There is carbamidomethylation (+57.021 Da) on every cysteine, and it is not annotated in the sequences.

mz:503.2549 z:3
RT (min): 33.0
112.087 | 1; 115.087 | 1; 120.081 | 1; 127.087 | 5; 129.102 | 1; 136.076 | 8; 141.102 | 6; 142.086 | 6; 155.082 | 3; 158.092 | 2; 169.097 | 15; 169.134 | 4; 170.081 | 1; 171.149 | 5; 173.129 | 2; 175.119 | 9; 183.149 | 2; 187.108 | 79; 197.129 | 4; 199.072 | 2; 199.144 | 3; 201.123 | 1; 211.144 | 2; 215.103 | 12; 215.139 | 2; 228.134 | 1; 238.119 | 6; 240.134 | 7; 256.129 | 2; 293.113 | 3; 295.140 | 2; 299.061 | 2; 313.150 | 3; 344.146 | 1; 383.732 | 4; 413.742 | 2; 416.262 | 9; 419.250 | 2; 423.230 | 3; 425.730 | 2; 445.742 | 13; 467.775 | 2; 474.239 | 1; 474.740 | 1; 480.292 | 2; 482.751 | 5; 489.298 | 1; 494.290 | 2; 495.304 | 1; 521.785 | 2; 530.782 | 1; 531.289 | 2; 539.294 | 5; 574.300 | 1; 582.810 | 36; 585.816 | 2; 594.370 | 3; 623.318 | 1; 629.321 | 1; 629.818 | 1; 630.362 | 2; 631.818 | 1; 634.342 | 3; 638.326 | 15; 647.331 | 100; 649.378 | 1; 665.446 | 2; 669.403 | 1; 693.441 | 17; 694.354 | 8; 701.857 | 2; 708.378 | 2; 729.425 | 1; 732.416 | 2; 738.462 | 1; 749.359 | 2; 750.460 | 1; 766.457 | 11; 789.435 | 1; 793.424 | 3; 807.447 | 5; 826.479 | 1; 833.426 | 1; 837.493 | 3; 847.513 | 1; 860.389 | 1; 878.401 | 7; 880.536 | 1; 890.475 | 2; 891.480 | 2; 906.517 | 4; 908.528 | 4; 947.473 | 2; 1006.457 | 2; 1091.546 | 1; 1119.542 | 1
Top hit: DVESLNRYDQIR (0.99)
Calculated mass: 1506.7427 Da
Matched intensity: 58%
Cleavages seen: 9 of 11
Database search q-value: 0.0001
Measured neutral mass: 1506.743 Da
Order not shown by the fragments: D1-V2, Q10-I11
Annotation:
175.119: y(1)
416.262: y(3)
531.289: y(4)
694.354: y(5)
425.730: y(6)++
482.751: y(7)++
539.294: y(8)++
582.810: y(9)++
647.331: y(10)++
215.103: b(2)
344.146: b(3)
158.092: y(1)-NH3
833.426: y(6)-NH3
947.473: y(7)-NH3
474.239: y(7)-NH3++
530.782: y(8)-NH3++
574.300: y(9)-NH3++
638.326: y(10)-H2O++
187.108: a(2)
173.129: int(SL-CO)
201.123: int(SL)
228.134: int(LN)
112.087: immonium R-NH3
136.076: immonium Y
474.740: y(7)-NH3++ iso1

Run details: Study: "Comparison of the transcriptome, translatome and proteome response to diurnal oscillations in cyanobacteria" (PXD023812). Species of origin: Synechocystis sp. PCC 6803 substr. GT-I. Conditions of this sample: strain: PCC 6803 substrain GT-I; material: cells; medium: BG-11; setting: turbidostat photobioreactor, artificial day-night light regime, 7% CO2. The enzyme used for digestion was trypsin. Acquired on Q Exactive HF with HCD.